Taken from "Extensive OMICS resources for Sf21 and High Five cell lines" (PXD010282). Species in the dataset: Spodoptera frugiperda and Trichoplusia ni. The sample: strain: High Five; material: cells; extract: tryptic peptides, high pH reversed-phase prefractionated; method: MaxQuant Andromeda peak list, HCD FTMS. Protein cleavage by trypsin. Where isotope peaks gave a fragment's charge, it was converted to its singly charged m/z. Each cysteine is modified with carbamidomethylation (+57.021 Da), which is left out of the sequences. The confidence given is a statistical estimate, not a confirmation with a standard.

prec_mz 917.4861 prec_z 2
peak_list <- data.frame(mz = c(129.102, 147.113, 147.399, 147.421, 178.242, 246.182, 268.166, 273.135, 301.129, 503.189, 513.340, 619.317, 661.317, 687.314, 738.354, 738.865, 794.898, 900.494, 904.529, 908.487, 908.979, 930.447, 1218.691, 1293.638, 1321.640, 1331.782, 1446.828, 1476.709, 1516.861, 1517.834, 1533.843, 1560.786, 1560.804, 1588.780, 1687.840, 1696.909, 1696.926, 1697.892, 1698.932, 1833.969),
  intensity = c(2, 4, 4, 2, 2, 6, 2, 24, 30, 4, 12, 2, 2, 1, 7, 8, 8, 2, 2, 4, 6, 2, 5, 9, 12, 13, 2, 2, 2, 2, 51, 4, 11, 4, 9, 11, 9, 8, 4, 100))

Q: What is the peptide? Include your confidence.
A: HYSDLASRPFFPGLVK
Confidence: 99%

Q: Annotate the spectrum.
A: y1 (147.113); y2 (246.182); y5 (513.340); y8 (904.529); y11 (1218.691); y12 (1331.782); y13 (1446.828); y14 (1533.843); y15 (1696.909); b2 (301.129); b4 (503.189); b6 (687.314); b8 (930.447); b11 (1321.640); b11^2 (661.317); b13^2 (738.354); b14 (1588.780); b14^2 (794.898); b15 (1687.840); y1-H2O (129.102); a2 (273.135); a11 (1293.638); a14 (1560.804); precursor-H2O^2 (908.487); precursor-NH3^2 (908.979); precursor (1833.969); int PGL (268.166)

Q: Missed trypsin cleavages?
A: Missed sites: 0.

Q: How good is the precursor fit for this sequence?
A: From the calculated m/z, 917.4860, an error of +0.2 ppm follows.